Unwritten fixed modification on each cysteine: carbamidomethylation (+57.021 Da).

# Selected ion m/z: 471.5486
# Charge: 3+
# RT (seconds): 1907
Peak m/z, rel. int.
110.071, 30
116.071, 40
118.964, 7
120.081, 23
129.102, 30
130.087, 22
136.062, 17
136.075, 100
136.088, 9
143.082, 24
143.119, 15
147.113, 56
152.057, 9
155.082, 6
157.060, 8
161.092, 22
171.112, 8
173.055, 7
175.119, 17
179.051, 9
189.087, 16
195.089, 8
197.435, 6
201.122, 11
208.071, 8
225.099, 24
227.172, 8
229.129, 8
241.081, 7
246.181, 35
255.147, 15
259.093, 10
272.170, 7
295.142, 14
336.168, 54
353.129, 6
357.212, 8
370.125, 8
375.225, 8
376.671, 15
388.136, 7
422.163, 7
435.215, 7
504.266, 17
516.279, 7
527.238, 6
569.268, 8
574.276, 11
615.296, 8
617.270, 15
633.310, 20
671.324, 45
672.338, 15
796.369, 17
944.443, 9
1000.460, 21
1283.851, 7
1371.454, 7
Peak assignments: 110.071 -> imm. H; 120.081 -> imm. F; 129.102 -> y1-H2O; 130.087 -> y1-NH3; 136.075 -> imm. Y; 147.113 -> y1; 161.092 -> a2; 189.087 -> b2; 195.089 -> HG internal; 225.099 -> SH internal; 241.081 -> EE-H2O internal; 246.181 -> y2; 259.093 -> EE internal; 357.212 -> y3-H2O; 370.125 -> EEE-H2O internal; 375.225 -> y3; 388.136 -> EEE internal; 504.266 -> y4; 569.268 -> y9²⁺; 615.296 -> y5-H2O; 617.270 -> b6; 633.310 -> y5; 796.369 -> y6; 1000.460 -> y8
Suggested sequence: STSHGFYEEEVK
How sure: confident, 99%
Other candidates: none close
Modified residues: none; Calculated mass: 1411.6256 Da; Intensity explained: 54%; Cleavages seen: 9 of 11; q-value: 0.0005; Source protein: Ethylmalonyl-CoA decarboxylase (ECHDC1, Q9NTX5)

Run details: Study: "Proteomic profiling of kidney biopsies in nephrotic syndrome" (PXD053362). Taxon: Homo sapiens. Sample details: material: laser-microdissected kidney biopsy tissue (FFPE); clinical group: idiopathic nephrotic syndrome. Protease: trypsin. Setup: Orbitrap Exploris 480, HCD.